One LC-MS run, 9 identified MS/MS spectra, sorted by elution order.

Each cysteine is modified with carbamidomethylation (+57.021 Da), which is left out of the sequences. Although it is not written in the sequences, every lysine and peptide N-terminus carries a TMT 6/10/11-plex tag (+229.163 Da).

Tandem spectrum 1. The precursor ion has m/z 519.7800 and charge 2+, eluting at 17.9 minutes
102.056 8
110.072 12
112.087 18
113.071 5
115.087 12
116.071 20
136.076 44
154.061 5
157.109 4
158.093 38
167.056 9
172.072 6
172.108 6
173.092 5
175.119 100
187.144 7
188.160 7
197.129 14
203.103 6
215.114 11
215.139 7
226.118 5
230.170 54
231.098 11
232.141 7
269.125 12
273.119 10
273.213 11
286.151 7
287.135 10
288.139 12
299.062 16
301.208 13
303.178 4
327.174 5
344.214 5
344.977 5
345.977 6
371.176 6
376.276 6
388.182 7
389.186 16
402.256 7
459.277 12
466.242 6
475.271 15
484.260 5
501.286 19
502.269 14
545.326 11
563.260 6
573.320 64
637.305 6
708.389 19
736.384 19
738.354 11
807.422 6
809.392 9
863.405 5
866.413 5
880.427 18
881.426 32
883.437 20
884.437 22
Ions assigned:
* 112.087 = Imm-R-NH3
* 136.076 = Imm-Y
* 157.109 = y1-H2O+
* 158.093 = y1-NH3+
* 172.072 = int(GN)
* 175.119 = y1+
* 215.114 = y2-NH3+
* 230.170 = intact tag
* 232.141 = y2+
* 273.119 = int(TGN)
* 273.213 = a1+
* 286.151 = y3-NH3+
* 301.208 = b1+
* 303.178 = y3+
* 402.256 = b2+
* 459.277 = b3+
* 466.242 = y4+
* 545.326 = a4+
* 563.260 = y5-NH3+
* 573.320 = b4+
* 637.305 = y6+
* 708.389 = a5+
* 736.384 = b5+
* 738.354 = y7+
* 807.422 = b6+
Ranking:
* ATGNYAGR: firm
Share of listed intensity explained: 55% | Bond coverage: 7 of 7 | From protein: DDB1- and CUL4-associated factor 6 (Dcaf6, Q9DC22) | Protein positions: 228-235 | Stretches of unproven order: none

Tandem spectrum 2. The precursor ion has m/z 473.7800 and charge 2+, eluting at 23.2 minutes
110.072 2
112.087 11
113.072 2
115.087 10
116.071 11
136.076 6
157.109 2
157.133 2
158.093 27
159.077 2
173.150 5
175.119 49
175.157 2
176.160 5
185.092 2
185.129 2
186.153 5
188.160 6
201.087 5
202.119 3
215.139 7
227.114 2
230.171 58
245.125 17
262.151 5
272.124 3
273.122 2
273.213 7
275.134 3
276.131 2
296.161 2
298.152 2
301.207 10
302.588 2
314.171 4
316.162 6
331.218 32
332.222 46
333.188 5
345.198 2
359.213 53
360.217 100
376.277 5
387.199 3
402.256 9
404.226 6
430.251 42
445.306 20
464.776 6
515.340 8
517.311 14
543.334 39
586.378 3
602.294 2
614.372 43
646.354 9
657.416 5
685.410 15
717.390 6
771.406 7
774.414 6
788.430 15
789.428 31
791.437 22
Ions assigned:
* 112.087 = Imm-R-NH3
* 157.109 = y1-H2O+
* 158.093 = y1-NH3+
* 175.119 = y1+
* 230.171 = intact tag
* 245.125 = y2-NH3+
* 262.151 = y2+
* 273.213 = a1+
* 296.161 = int(EIA-H2O)
* 301.207 = b1+
* 314.171 = int(EIA)
* 316.162 = y3-NH3+
* 333.188 = y3+
* 387.199 = y4-NH3+
* 402.256 = a2+
* 404.226 = y4+
* 430.251 = b2+
* 464.776 = parent-H2O++
* 515.340 = a3+
* 517.311 = y5+
* 543.334 = b3+
* 586.378 = a4+
* 614.372 = b4+
* 646.354 = y6+
* 657.416 = a5+
* 685.410 = b5+
Ranking:
* AEIAASR: firm
Share of listed intensity explained: 48% | Bond coverage: 6 of 6 | Stretches of unproven order: none

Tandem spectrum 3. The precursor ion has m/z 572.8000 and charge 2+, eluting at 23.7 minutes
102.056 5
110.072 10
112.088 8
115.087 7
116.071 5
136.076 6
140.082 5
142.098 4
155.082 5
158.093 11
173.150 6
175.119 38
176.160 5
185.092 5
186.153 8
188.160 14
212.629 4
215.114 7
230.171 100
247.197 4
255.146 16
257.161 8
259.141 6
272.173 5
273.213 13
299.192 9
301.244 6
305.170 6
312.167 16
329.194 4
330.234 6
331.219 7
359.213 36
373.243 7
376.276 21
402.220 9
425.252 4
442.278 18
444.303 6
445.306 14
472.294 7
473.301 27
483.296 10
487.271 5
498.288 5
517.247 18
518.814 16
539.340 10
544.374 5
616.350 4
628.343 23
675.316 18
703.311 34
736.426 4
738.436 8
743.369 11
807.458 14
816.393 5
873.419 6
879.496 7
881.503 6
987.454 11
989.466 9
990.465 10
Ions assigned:
* 102.056 = Imm-E
* 112.088 = Imm-R-NH3
* 158.093 = y1-NH3+
* 175.119 = y1+
* 230.171 = intact tag
* 255.146 = y2-NH3+
* 272.173 = y2+
* 312.167 = y3-NH3+
* 329.194 = y3+
* 402.220 = b2+
* 425.252 = y4-NH3+
* 442.278 = y4+
* 517.247 = b3+
* 628.343 = y6+
* 675.316 = a5+
* 703.311 = b5+
* 743.369 = y7+
* 816.393 = b6+
* 873.419 = b7+
Ranking:
* GDDGEIGPR: good
Share of listed intensity explained: 47% | Bond coverage: 6 of 8 | From protein: Collagen alpha-2(XI) chain (Col11a2, Q64739) | Protein positions: 592-600 | Stretches of unproven order: G1-D2, G4-E5

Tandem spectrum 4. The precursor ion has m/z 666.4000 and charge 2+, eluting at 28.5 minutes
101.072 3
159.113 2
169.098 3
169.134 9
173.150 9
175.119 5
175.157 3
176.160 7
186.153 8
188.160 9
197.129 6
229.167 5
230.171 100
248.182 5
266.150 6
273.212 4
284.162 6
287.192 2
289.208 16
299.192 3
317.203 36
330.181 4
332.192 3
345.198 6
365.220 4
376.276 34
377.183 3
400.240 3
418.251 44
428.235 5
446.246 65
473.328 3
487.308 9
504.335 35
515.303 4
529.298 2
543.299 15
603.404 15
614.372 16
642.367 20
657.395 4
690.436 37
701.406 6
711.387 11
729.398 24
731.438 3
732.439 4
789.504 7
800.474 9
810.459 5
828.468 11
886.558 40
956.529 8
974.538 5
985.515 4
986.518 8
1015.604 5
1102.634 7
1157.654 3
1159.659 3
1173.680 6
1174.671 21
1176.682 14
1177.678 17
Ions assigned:
* 101.072 = Imm-Q
* 169.134 = int(PV-CO)
* 197.129 = int(PV)
* 230.171 = intact tag
* 266.150 = int(PVS-H2O)
* 284.162 = int(PVS)
* 289.208 = a1+
* 317.203 = b1+
* 376.276 = y1+
* 418.251 = a2+
* 428.235 = b2-H2O+
* 446.246 = b2+
* 487.308 = y2-NH3+
* 504.335 = y2+
* 515.303 = a3+
* 543.299 = b3+
* 603.404 = y3+
* 614.372 = a4+
* 642.367 = b4+
* 657.395 = parent-H2O++
* 690.436 = y4+
* 701.406 = a5+
* 711.387 = b5-H2O+
* 729.398 = b5+
* 789.504 = y5+
* 800.474 = a6+
* 810.459 = b6-H2O+
* 828.468 = b6+
* 886.558 = y6+
* 956.529 = b7+
* 1015.604 = y7+
Ranking:
* SEPVSVQK: firm
Share of listed intensity explained: 77% | Bond coverage: 7 of 7 | From protein: PDZ and LIM domain protein 5 (Pdlim5, Q8CI51) | Protein positions: 90-97 | Stretches of unproven order: none

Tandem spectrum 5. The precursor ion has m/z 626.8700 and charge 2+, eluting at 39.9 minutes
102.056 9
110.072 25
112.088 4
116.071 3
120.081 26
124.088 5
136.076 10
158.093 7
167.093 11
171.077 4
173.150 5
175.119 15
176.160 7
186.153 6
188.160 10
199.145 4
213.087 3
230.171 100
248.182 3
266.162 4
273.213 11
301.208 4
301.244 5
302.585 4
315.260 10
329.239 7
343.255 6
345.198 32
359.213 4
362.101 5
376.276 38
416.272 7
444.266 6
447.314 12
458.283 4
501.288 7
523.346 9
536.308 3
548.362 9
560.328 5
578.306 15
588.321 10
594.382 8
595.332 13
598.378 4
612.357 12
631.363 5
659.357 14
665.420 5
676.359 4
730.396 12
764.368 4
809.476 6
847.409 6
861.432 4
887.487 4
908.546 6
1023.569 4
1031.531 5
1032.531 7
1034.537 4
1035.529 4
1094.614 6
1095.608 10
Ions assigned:
* 120.081 = Imm-F
* 230.171 = intact tag
* 345.198 = b1+
* 376.276 = y1+
* 416.272 = a2+
* 444.266 = b2+
* 501.288 = b3+
* 523.346 = y2+
* 560.328 = a4+
* 588.321 = b4+
* 594.382 = y3+
* 631.363 = a5+
* 659.357 = b5+
* 665.420 = y4+
* 730.396 = b6+
* 809.476 = y6+
* 908.546 = y7+
Ranking:
* DVGSAAFK: firm
Share of listed intensity explained: 48% | Bond coverage: 7 of 7 | From protein: Sacsin (Sacs, Q9JLC8) | Protein positions: 2005-2012 | Stretches of unproven order: none

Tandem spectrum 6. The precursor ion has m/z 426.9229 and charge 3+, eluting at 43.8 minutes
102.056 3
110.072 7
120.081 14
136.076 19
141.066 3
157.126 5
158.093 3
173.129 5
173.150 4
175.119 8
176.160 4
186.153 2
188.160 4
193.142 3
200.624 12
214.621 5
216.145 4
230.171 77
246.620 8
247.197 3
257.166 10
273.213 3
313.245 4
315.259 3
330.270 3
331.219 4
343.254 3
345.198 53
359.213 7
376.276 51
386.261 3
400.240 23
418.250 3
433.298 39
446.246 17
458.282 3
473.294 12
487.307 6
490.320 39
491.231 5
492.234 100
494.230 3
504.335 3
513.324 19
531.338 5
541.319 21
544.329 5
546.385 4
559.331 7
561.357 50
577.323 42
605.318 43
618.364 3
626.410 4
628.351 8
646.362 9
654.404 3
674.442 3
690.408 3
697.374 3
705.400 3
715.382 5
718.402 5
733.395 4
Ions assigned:
* 230.171 = intact tag
* 345.198 = b1+
* 376.276 = y1+
* 473.294 = y2-NH3+
* 490.320 = y2+
* 492.234 = b2+
* 541.319 = b3-CH4SO+
* 544.329 = y3-NH3+
* 561.357 = y3+
* 577.323 = a3+
* 605.318 = b3+
* 654.404 = b4-CH4SO+
* 674.442 = y4+
* 690.408 = a4+
* 718.402 = b4+
Ranking:
* DM(+15.99)LLANK: firm
Share of listed intensity explained: 61% | Bond coverage: 6 of 6 | From protein: Large ribosomal subunit protein uL10 (Rplp0, P14869) | Protein positions: 100-106 | Stretches of unproven order: none

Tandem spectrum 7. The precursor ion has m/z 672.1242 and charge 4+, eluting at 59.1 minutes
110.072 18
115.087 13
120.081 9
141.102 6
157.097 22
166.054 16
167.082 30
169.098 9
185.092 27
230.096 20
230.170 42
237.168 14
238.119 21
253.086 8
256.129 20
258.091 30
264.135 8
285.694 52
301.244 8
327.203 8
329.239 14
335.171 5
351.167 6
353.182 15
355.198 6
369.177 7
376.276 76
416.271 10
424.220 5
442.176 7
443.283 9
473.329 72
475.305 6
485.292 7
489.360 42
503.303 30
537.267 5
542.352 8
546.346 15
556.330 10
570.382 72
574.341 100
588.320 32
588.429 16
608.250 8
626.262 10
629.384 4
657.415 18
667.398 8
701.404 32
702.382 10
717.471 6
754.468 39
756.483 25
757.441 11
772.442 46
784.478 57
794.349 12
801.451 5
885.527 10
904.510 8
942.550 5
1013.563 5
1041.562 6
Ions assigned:
* 141.102 = int(AP-CO)
* 157.097 = int(PS-CO)
* 167.082 = int(PS-H2O)
* 169.098 = int(AP)
* 185.092 = int(PS)
* 230.096 = int(PC-CO)
* 230.170 = intact tag
* 237.168 = y2++
* 238.119 = int(SAP-H2O)
* 256.129 = int(SAP)
* 258.091 = int(PC)
* 285.694 = y3++
* 301.244 = a1+
* 329.239 = b1+
* 353.182 = int(PSPA)
* 355.198 = int(PSAV)
* 369.177 = int(PSPS)
* 376.276 = y1+
* 416.271 = b2+
* 424.220 = int(PAPSA)
* 442.176 = int(PCPS)
* 473.329 = y2+
* 475.305 = a3+
* 485.292 = b3-H2O+
* 503.303 = b3+
* 537.267 = int(PSPSPA)
* 546.346 = a4+
* 556.330 = b4-H2O+
* 570.382 = y3+
* 574.341 = b4+
* 626.262 = int(PCPSPS)
* 657.415 = y4+
* 754.468 = y5+
* 756.483 = a6+
* 784.478 = b6+
* 1013.563 = a8+
* 1041.562 = b8+
Ranking:
* VSSAPIPCPSPSPAPSAVPSPPK: firm
Share of listed intensity explained: 72% | Bond coverage: 11 of 22 | From protein: BAG family molecular chaperone regulator 3 (Bag3, Q9JLV1) | Protein positions: 371-393 | Stretches of unproven order: P5-I6, P7-C8, P9-V18
Probable co-eluting peptide: ASAELALGENNEVLK, 3+, precursor 672.72. Ions: y2+ 489.360, b4+ 588.320, y3+ 588.429, b5+ 701.404, y4+ 717.471, b6+ 772.442, b7+ 885.527, b8+ 942.550

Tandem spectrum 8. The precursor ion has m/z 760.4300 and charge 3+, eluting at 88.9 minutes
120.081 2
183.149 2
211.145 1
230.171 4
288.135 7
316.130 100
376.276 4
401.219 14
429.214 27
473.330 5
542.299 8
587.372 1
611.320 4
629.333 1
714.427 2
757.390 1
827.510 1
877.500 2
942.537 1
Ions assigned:
* 120.081 = Imm-F
* 230.171 = intact tag
* 376.276 = y1+
* 714.427 = b4+
* 827.510 = b5+
* 877.500 = y5+
* 942.537 = b6+
Ranking:
* ILEEIDTM(+15.99)VLPEQFK: good
Share of listed intensity explained: 9% | Bond coverage: 5 of 14 | From protein: BAG family molecular chaperone regulator 1 (Bag1, Q60739) | Protein positions: 298-312 | Stretches of unproven order: I1-E4, T7-L10, P11-F14

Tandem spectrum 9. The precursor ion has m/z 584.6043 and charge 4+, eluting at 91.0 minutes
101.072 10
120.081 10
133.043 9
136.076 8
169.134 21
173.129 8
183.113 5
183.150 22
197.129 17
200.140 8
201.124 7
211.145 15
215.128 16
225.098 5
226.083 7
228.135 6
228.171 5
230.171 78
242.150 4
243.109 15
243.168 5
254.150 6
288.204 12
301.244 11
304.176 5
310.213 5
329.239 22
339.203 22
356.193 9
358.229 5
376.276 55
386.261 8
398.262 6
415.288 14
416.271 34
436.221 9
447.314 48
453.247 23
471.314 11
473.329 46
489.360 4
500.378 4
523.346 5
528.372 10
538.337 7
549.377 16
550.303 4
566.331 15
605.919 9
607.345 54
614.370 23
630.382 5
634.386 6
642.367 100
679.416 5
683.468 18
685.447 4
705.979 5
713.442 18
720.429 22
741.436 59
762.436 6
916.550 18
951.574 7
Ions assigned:
* 101.072 = Imm-Q
* 133.043 = Imm-C(cam)
* 169.134 = int(VP-CO)
* 183.150 = int(PL-CO)
* 197.129 = int(VP)
* 200.140 = int(NI-CO)
* 211.145 = int(PL)
* 228.135 = int(NI)
* 230.171 = intact tag
* 242.150 = int(LQ)
* 243.109 = int(QN)
* 301.244 = a1+
* 304.176 = y3++
* 310.213 = int(VPL)
* 329.239 = b1+
* 339.203 = int(PLQ)
* 356.193 = int(LQN)
* 376.276 = y1+
* 398.262 = b2-H2O+
* 416.271 = b2+
* 447.314 = y2+
* 453.247 = int(PLQN)
* 566.331 = int(PLQNI)
* 607.345 = y3+
* 614.370 = a4+
* 642.367 = b4+
* 679.416 = int(PLQNIL)
* 713.442 = a5+
* 720.429 = y4+
* 741.436 = b5+
* 916.550 = y6+
* 951.574 = b7+
Ranking:
* VSPEVPLQNILPVICAK: firm
Share of listed intensity explained: 73% | Bond coverage: 10 of 16 | From protein: Protein cordon-bleu (Cobl, Q5NBX1) | Protein positions: 171-187 | Stretches of unproven order: P3-E4, P6-L7, Q8-L11, P12-V13

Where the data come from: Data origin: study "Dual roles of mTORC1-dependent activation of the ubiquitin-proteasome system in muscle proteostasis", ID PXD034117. The sample under study is from Mus musculus. Experimental condition: material: skeletal muscle. Peptides were produced with trypsin as the protease. Which instrument? Q Exactive HF.